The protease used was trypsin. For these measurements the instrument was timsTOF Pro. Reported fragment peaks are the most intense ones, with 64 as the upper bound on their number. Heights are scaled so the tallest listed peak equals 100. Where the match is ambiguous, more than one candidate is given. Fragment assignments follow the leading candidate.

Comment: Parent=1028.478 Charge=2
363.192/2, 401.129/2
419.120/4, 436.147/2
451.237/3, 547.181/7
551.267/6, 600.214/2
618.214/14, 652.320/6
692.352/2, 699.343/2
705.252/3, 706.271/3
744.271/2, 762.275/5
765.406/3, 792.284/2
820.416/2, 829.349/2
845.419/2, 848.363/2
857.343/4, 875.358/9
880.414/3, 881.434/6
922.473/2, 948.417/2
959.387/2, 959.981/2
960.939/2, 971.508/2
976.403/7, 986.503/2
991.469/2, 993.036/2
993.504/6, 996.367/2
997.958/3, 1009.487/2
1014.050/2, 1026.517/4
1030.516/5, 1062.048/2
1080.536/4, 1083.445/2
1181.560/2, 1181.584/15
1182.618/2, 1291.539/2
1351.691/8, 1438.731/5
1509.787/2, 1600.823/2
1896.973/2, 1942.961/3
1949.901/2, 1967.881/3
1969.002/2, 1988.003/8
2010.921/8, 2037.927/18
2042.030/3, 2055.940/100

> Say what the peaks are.
mz,ion
2055.940,precursor
1181.584,y11
618.214,b5
875.358,b8
1351.691,y13
547.181,b4
976.403,b9
551.267,y5
652.320,y6
993.504,y9
1438.731,y14
762.275,b7
1080.536,y10
857.343,b8-H2O
419.120,b3
705.252,b6
880.414,y8
765.406,y7
600.214,b5-H2O
744.271,b7-H2O
1509.787,y15
959.387,b9-NH3
1291.539,b12
363.192,y3

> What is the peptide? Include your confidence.
C(pam)DEQASGLTSLDLTTSSEK
Estimated probability: 0.99

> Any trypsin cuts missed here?
None.

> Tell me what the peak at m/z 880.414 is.
Ion: y8. m/z: 880.414. Corresponds to the last 8 residues (DLTTSSEK), charge 1+.

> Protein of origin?
Superkiller complex protein 2 (SKIC2, Q15477), residues 579 to 597.

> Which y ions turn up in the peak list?
y3, y5, y6, y7, y8, y9, y10, y11, y13, y14 and y15.